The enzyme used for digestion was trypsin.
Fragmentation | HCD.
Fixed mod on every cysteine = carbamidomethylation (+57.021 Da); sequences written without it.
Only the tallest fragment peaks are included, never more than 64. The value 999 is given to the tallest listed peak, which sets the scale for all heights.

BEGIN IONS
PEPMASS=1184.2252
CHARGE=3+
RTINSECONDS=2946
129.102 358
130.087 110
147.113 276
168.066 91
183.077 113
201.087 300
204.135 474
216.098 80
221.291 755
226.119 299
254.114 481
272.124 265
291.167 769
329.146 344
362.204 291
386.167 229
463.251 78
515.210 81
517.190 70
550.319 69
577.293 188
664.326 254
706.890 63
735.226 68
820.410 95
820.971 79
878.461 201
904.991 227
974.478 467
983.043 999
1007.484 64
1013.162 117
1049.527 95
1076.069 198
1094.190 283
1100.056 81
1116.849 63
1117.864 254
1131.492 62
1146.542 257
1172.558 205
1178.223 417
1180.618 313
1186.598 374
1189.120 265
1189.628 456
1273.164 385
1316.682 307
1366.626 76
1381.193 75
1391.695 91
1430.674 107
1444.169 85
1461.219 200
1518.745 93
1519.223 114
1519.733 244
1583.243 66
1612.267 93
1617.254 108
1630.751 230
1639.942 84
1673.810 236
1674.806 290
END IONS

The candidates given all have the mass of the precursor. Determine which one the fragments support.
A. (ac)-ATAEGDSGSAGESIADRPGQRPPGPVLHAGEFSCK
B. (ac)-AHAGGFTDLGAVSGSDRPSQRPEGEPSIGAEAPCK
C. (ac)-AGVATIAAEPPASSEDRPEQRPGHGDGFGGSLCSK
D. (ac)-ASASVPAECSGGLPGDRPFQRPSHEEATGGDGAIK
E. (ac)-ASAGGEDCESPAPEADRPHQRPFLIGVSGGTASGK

Choice E ((ac)-ASAGGEDCESPAPEADRPHQRPFLIGVSGGTASGK).

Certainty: 99%
Fragment annotation: 983.04 -> y19(2+), 291.17 -> y3, 254.11 -> b3-H2O, 204.14 -> y2, 1189.63 -> y23(2+)+i, 1178.22 -> parent-H2O(3+), 1273.16 -> y25(2+), 129.10 -> y1-H2O, 329.15 -> b4, 1180.62 -> y23-NH3(2+), 1316.68 -> y26(2+), 201.09 -> b2, 362.20 -> y4, 147.11 -> y1, 1189.12 -> y23(2+), 272.12 -> b3, 1146.54 -> y34(3+), 664.33 -> y8, 1630.75 -> b32(2+), 386.17 -> b5, 904.99 -> y18(2+), 1461.22 -> y28(2+), 1076.07 -> y21(2+), 577.29 -> y7, 183.08 -> b2-H2O, 130.09 -> y1-NH3, 820.41 -> y10, 1518.75 -> y29(2+), 1444.17 -> b27(2+), 515.21 -> b6, 216.10 -> internal SAG, 463.25 -> y5, 1381.19 -> y27(2+), 1583.24 -> y30(2+)